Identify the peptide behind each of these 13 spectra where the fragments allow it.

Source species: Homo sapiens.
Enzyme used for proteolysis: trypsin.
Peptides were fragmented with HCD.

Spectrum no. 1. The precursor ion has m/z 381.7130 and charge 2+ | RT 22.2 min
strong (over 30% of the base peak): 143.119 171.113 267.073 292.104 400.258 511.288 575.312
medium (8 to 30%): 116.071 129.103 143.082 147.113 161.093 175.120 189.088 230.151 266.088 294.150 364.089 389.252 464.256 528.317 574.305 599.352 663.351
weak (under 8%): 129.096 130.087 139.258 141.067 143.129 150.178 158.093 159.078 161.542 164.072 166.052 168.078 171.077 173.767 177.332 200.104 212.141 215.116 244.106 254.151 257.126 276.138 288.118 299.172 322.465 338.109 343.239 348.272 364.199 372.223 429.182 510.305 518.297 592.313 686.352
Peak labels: 147.113 (y_1); 294.150 (y_2); 464.256 (y_4); 592.313 (y_5); 663.351 (y_6); 171.113 (b_2); 299.172 (b_3); 129.103 (y_1-H2O); 130.087 (y_1-NH3); 230.151 (y_2-CH4SO); 276.138 (y_2-H2O); 400.258 (y_4-CH4SO); 528.317 (y_5-CH4SO); 599.352 (y_6-CH4SO); 143.119 (a_2); 257.126 (int AQG)
Best match: VAQGIM(ox)K [0.99]

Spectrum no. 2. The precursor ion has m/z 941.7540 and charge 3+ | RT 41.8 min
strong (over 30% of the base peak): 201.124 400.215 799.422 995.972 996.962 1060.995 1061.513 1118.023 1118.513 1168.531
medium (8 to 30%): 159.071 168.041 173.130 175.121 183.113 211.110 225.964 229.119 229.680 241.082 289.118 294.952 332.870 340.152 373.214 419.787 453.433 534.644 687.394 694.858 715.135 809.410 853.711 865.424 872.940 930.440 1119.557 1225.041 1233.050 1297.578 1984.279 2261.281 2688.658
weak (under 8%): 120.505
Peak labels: 175.121 (y_1); 799.422 (y_6); 400.215 (y_6++); 1061.513 (y_8); 694.858 (y_11++); 872.940 (y_14++); 930.440 (y_15++); 995.972 (y_16++); 1118.023 (y_18++); 1168.531 (y_19++); 1233.050 (y_20++); 1297.578 (y_21++); 229.119 (b_2); 211.110 (b_2-H2O); 340.152 (b_3-H2O); 201.124 (a_2)
Best match: EVEETDEMDQVELVDFDPNQERR selected as M+1 [0.90]

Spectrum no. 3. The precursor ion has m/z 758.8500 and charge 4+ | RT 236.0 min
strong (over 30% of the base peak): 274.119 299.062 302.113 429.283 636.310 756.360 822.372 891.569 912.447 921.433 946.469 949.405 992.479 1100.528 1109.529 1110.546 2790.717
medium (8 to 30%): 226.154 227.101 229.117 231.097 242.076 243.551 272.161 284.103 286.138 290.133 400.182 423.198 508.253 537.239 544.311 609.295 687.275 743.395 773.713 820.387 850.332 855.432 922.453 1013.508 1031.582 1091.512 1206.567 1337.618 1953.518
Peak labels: 429.283 (y_4); 544.311 (y_5); 946.469 (y_8); 1109.529 (y_9); 820.387 (y_14++); 756.360 (y_20+++); 286.138 (b_3); 423.198 (b_4); 537.239 (b_5); 636.310 (b_6); 822.372 (b_8); 921.433 (b_9); 992.479 (b_10); 1206.567 (b_12); 1091.512 (y_9-H2O); 226.154 (int PK); 229.117 (int VE); 274.119 (int DW-CO); 302.113 (int DW); 400.182 (int NVEG)
Best match: DGIHNVEGVAVDWMGDNLYWTDDGPKK selected as M+1 [0.50]; or DGIHNVEGVAVDWMGDN(deam)LYWTDDGPKK [0.40]

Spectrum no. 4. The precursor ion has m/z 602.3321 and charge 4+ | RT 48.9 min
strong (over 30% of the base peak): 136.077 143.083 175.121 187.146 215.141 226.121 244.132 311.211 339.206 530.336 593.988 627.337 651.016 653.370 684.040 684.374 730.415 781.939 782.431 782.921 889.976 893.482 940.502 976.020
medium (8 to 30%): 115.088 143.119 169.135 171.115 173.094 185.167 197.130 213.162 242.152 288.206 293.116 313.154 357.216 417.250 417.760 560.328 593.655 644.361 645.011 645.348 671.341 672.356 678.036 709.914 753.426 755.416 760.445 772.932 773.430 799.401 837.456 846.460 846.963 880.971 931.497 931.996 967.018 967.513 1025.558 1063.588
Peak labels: 175.121 (y_1); 417.760 (y_6++); 560.328 (y_9++); 653.370 (y_10++); 709.914 (y_11++); 753.426 (y_12++); 781.939 (y_13++); 846.460 (y_14++); 889.976 (y_15++); 593.655 (y_15+++); 940.502 (y_16++); 627.337 (y_16+++); 976.020 (y_17++); 651.016 (y_17+++); 1025.558 (y_18++); 684.040 (y_18+++); 755.416 (y_20+++); 143.083 (b_2); 244.132 (b_3); 357.216 (b_4); 644.361 (y_10-H2O++); 772.932 (y_13-H2O++); 773.430 (y_13-NH3++); 837.456 (y_14-H2O++); 880.971 (y_15-H2O++); 931.497 (y_16-H2O++); 931.996 (y_16-NH3++); 967.018 (y_17-H2O++); 967.513 (y_17-NH3++); 226.121 (b_3-H2O); 339.206 (b_4-H2O); 115.088 (a_2); 143.119 (int VA-CO); 171.115 (int VA); 173.094 (int AT); 185.167 (int IV-CO); 187.146 (int TI-CO); 197.130 (int TI-H2O); 213.162 (int IV); 215.141 (int TI); 593.988 (y_15+++ isotope); 684.374 (y_18+++ isotope); 846.963 (y_14++ isotope)
Best match: AATIVATSEGSLWGLDRVTFRR [0.99]

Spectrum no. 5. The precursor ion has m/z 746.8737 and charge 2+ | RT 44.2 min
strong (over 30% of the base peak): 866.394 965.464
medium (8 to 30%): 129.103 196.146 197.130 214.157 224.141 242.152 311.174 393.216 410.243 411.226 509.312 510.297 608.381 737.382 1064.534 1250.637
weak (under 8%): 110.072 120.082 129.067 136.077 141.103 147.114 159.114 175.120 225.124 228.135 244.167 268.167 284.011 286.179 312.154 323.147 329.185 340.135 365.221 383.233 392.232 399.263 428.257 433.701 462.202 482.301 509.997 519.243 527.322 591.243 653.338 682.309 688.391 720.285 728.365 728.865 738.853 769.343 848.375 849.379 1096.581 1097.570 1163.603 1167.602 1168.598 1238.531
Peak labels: 147.114 (y_1); 519.243 (y_4); 682.309 (y_5); 769.343 (y_6); 866.394 (y_7); 433.701 (y_7++); 965.464 (y_8); 1064.534 (y_9); 1163.603 (y_10); 1250.637 (y_11); 242.152 (b_2); 329.185 (b_3); 428.257 (b_4); 527.322 (b_5); 129.103 (y_1-H2O); 224.141 (b_2-H2O); 225.124 (b_2-NH3); 311.174 (b_3-H2O); 312.154 (b_3-NH3); 410.243 (b_4-H2O); 411.226 (b_4-NH3); 509.312 (b_5-H2O); 510.297 (b_5-NH3); 608.381 (b_6-H2O); 214.157 (a_2); 737.382 (precursor-H2O++); 197.130 (int VP); 268.167 (int SVV-H2O); 286.179 (int SVV); 383.233 (int VVPS); 399.263 (int LSVV); 462.202 (int PSYN); 591.243 (int PSYNE); 720.285 (int PSYNEE); 136.077 (immonium Y)
Best match: QLSVVVPSYNEEK selected as M+1 [0.90]

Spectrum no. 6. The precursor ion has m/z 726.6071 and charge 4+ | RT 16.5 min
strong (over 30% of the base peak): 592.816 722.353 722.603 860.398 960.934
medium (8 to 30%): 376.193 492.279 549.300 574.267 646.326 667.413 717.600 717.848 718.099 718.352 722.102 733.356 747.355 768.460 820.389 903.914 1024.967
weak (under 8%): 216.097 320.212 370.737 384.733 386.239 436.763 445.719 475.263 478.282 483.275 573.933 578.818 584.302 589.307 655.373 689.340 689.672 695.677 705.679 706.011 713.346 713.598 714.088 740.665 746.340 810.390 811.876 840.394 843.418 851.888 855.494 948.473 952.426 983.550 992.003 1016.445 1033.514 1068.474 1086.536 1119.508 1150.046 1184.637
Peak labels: 376.193 (y_3); 475.263 (y_4); 589.307 (y_5); 646.326 (y_6); 733.356 (y_7); 820.389 (y_8); 747.355 (y_14++); 811.876 (y_15++); 860.398 (y_16++); 573.933 (y_16+++); 903.914 (y_17++); 960.934 (y_18++); 1024.967 (y_19++); 1068.474 (y_20++); 746.340 (y_21+++); 386.239 (b_3); 667.413 (b_6); 768.460 (b_7); 384.733 (b_7++); 855.494 (b_8); 983.550 (b_9); 492.279 (b_9++); 549.300 (b_10++); 1184.637 (b_11); 592.816 (b_11++); 948.473 (b_17++); 810.390 (b_23+++); 843.418 (b_24+++); 1119.508 (y_11-H2O); 851.888 (y_16-NH3++); 952.426 (y_18-NH3++); 1016.445 (y_19-NH3++); 483.275 (b_9-H2O++); 584.302 (b_11-NH3++); 1033.514 (b_19-H2O++); 722.102 (precursor-H2O++++); 722.353 (precursor-NH3++++); 216.097 (int SQ); 574.267 (y_16+++ isotope); 722.603 (precursor-NH3++++ isotope)
Best match: KKEPAITSQNSPEAREESTSSGNVSNR [0.99]

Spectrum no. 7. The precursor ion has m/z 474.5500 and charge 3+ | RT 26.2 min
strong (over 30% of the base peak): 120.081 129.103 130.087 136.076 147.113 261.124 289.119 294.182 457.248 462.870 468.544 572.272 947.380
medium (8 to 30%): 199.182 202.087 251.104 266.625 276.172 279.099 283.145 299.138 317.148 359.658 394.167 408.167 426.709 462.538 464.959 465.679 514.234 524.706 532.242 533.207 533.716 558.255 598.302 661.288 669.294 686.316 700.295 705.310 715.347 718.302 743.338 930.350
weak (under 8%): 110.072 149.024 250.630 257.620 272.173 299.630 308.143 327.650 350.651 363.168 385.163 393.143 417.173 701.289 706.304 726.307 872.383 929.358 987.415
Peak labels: 147.113 (y_1); 294.182 (y_2); 457.248 (y_3); 572.272 (y_4); 686.316 (y_5); 743.338 (y_6); 872.383 (y_7); 987.415 (y_8); 558.255 (y_9++); 129.103 (y_1-H2O); 130.087 (y_1-NH3); 276.172 (y_2-H2O); 669.294 (y_5-NH3); 726.307 (y_6-NH3); 363.168 (y_6-H2O++); 289.119 (b_2-H2O); 532.242 (b_4-H2O); 266.625 (b_4-H2O++); 661.288 (b_5-H2O); 718.302 (b_6-H2O); 359.658 (b_6-H2O++); 417.173 (b_7-NH3++); 947.380 (b_8-H2O); 468.544 (precursor-H2O+++); 251.104 (int DY-CO); 279.099 (int DY); 393.143 (int NDY); 120.081 (immonium F); 136.076 (immonium Y)
Best match: (ac)-TYKDEGNDYFK [0.90]

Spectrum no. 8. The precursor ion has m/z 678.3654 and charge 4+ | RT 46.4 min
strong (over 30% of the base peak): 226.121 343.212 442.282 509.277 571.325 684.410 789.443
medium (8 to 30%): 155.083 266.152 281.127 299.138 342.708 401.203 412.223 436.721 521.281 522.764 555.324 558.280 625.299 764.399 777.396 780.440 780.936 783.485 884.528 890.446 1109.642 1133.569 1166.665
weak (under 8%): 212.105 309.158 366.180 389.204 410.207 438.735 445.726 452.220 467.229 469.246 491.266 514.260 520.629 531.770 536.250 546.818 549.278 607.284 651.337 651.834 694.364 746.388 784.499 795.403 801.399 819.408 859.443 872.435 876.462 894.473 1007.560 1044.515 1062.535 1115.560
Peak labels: 343.212 (y_3); 442.282 (y_4); 571.325 (y_5); 684.410 (y_6); 342.708 (y_6++); 783.485 (y_7); 884.528 (y_8); 1109.642 (y_10); 555.324 (y_10++); 1166.665 (y_11); 789.443 (y_15++); 509.277 (b_6); 764.399 (b_9); 1062.535 (b_12); 1133.569 (b_13); 780.440 (y_15-H2O++); 780.936 (y_15-NH3++); 155.083 (b_2-H2O); 226.121 (b_3-H2O); 491.266 (b_6-H2O); 746.388 (b_9-H2O); 1044.515 (b_12-H2O); 1115.560 (b_13-H2O); 212.105 (int PN); 266.152 (int APP); 281.127 (int PNS-H2O); 299.138 (int PNS); 412.223 (int PSNL); 467.229 (int PSAPN); 469.246 (int PSNLG)
Best match: ATAPPAPSAPNSAPSNLGPQTVLEVPAR [0.90]

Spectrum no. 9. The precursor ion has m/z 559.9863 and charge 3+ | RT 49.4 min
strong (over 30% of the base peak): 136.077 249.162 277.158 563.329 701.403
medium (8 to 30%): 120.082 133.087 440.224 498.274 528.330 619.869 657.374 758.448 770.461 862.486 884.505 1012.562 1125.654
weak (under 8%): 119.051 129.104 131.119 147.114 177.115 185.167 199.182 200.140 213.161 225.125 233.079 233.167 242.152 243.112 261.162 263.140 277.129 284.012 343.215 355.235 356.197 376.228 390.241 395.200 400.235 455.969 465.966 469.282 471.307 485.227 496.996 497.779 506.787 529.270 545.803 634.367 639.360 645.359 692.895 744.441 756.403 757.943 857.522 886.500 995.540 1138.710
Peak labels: 147.114 (y_1); 471.307 (y_4); 528.330 (y_5); 657.374 (y_6); 770.461 (y_7); 884.505 (y_8); 1012.562 (y_9); 506.787 (y_9++); 1125.654 (y_10); 563.329 (y_10++); 619.869 (y_11++); 701.403 (y_12++); 757.943 (y_13++); 277.158 (b_2); 440.224 (b_3); 129.104 (y_1-H2O); 639.360 (y_6-H2O); 995.540 (y_9-NH3); 497.779 (y_9-H2O++); 498.274 (y_9-NH3++); 692.895 (y_12-NH3++); 249.162 (a_2); 242.152 (int IQ); 243.112 (int QN); 355.235 (int IIQ); 356.197 (int IQN); 390.241 (int LYI); 469.282 (int IIQN); 136.077 (immonium Y)
Best match: YLYIIQNLEGPARK [0.99]

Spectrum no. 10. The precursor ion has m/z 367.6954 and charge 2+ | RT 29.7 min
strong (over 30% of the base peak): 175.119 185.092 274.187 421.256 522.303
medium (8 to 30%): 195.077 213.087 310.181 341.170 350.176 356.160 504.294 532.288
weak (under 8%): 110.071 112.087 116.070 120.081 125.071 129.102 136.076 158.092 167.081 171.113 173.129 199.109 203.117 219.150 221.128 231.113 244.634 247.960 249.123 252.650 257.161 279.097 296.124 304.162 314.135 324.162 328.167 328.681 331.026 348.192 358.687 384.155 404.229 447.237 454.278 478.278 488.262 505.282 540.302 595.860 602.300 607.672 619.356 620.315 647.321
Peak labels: 175.119 (y_1); 274.187 (y_2); 421.256 (y_3); 522.303 (y_4); 619.356 (y_5); 310.181 (y_5++); 213.087 (b_2); 314.135 (b_3); 158.092 (y_1-NH3); 257.161 (y_2-NH3); 404.229 (y_3-NH3); 504.294 (y_4-H2O); 505.282 (y_4-NH3); 252.650 (y_4-H2O++); 195.077 (b_2-H2O); 296.124 (b_3-H2O); 185.092 (a_2); 358.687 (precursor-H2O++); 171.113 (int PT-CO); 199.109 (int PT); 221.128 (int TF-CO); 231.113 (int TF-H2O); 249.123 (int TF); 348.192 (int TFV); 112.087 (immonium R-NH3); 120.081 (immonium F)
Best match: DPTFVR [0.98]

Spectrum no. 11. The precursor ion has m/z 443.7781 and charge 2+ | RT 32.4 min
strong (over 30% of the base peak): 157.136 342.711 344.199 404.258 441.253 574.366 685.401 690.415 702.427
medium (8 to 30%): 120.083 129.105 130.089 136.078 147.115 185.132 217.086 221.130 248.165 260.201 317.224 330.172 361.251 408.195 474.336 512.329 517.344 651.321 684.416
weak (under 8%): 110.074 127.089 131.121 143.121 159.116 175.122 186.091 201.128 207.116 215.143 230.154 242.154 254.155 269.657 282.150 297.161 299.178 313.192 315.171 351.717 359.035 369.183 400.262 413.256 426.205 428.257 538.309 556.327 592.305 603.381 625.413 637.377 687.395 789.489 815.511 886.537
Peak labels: 147.115 (y_1); 260.201 (y_2); 317.224 (y_3); 404.258 (y_4); 517.344 (y_5); 574.366 (y_6); 702.427 (y_7); 351.717 (y_7++); 815.511 (y_8); 185.132 (b_2); 313.192 (b_3); 129.105 (y_1-H2O); 130.089 (y_1-NH3); 684.416 (y_7-H2O); 685.401 (y_7-NH3); 342.711 (y_7-H2O++); 157.136 (a_2); 186.091 (int QG); 201.128 (int IS); 242.154 (int LQ); 299.178 (int LQG); 315.171 (int GISG)
Best match: ALQGISGLK [0.90]

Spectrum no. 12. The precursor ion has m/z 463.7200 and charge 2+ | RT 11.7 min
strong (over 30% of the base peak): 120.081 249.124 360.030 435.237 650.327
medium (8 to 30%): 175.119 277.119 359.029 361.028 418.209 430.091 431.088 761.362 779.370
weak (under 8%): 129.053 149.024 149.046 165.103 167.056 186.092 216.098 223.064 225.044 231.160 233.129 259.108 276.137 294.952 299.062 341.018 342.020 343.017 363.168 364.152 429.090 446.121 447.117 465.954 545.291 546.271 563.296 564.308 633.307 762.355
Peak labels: 175.119 (y_1); 435.237 (y_3); 563.296 (y_4); 650.327 (y_5); 779.370 (y_6); 277.119 (b_2); 364.152 (b_3); 418.209 (y_3-NH3); 546.271 (y_4-NH3); 633.307 (y_5-NH3); 761.362 (y_6-H2O); 259.108 (b_2-H2O); 249.124 (a_2); 216.098 (int SQ); 120.081 (immonium F)
Best match: FQ(deam)SQPYR [0.90]

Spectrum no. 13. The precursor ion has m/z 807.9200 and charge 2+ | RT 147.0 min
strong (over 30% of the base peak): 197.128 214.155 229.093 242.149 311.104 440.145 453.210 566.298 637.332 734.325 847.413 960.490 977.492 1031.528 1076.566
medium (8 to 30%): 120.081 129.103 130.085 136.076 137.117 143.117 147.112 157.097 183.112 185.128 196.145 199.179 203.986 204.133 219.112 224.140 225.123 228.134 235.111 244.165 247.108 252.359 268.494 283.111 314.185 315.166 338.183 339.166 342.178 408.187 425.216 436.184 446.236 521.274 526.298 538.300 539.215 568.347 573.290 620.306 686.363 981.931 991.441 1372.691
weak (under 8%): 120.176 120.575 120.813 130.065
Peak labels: 147.112 (y_1); 204.133 (y_2); 446.236 (y_4); 734.325 (y_6); 847.413 (y_7); 960.490 (y_8); 1031.528 (y_9); 1372.691 (y_12); 242.149 (b_2); 129.103 (y_1-H2O); 130.085 (y_1-NH3); 315.166 (y_3-NH3); 224.140 (b_2-H2O); 225.123 (b_2-NH3); 338.183 (b_3-H2O); 339.166 (b_3-NH3); 453.210 (b_4-NH3); 566.298 (b_5-NH3); 637.332 (b_6-NH3); 214.155 (a_2); 185.128 (int LA); 228.134 (int LN); 229.093 (int NN); 342.178 (int LNN)
Best match: QLNNLALLC(cam)QNQGK selected as M+1 [0.50]; or QLNN(deam)LALLC(cam)QNQGK [0.35]; or something else [0.15]